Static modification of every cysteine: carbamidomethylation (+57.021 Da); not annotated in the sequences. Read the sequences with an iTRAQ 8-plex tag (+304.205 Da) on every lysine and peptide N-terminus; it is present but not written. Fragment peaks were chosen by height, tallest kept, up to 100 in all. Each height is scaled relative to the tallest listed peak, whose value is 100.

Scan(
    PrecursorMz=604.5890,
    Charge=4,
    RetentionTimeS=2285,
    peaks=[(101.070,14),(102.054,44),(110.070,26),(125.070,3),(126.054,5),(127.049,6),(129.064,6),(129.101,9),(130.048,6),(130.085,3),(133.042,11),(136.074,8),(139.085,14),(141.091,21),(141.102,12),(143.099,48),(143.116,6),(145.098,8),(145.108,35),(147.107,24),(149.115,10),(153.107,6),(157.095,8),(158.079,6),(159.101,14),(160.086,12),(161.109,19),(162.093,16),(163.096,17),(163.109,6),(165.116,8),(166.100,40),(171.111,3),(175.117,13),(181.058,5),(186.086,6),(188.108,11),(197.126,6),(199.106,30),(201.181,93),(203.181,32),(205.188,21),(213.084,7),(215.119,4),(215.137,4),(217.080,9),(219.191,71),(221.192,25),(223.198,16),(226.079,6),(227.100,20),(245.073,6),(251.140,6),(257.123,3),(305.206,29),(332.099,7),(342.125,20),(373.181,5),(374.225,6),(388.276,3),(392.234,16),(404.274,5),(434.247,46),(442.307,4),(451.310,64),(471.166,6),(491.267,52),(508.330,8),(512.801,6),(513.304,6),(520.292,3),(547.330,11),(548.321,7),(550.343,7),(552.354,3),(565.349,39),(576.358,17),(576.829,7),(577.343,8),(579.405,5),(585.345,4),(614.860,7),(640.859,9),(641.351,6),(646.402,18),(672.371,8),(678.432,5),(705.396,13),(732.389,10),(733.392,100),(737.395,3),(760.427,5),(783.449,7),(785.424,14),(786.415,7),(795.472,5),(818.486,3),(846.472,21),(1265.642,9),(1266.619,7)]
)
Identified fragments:
- b4, 733.392
- y1, 451.310
- b2, 491.267
- b1, 434.247
- immonium E, 102.054
- tag ion, 305.206
- b5, 846.472
- internal PED, 342.125
- a3, 576.358
- y8(2+), 785.424
- a4, 705.396
- y6(2+), 672.371
- y4(2+), 550.343
- y5(2+), 614.860
- internal PEDE, 471.166
- y2(2+), 442.307
Best hit: EGLELPEDESEKK (firm, 99%)
Formula: C84[13C]21H175N24[15N]3O36
Error: -1.6 ppm
Share of listed intensity explained: 30%
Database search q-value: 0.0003
From protein: Heat shock protein 83 (Hsp83, P02828)
Organism: Drosophila melanogaster
Precursor neutral mass: 2414.327 Da
Order taken from the database: L3-E4, P6-E7, S10-E11

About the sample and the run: The biological source of the sample is Drosophila melanogaster. Sample details: material: male reproductive system (testis, accessory gland, ejaculatory duct, ejaculatory bulb); extract: TiO2 phosphopeptide enrichment; mixed conditions: Wolbachia wMel-infected and uninfected males, 3 replicates each. Proteins were digested with trypsin. Instrument: Q Exactive HF, HCD.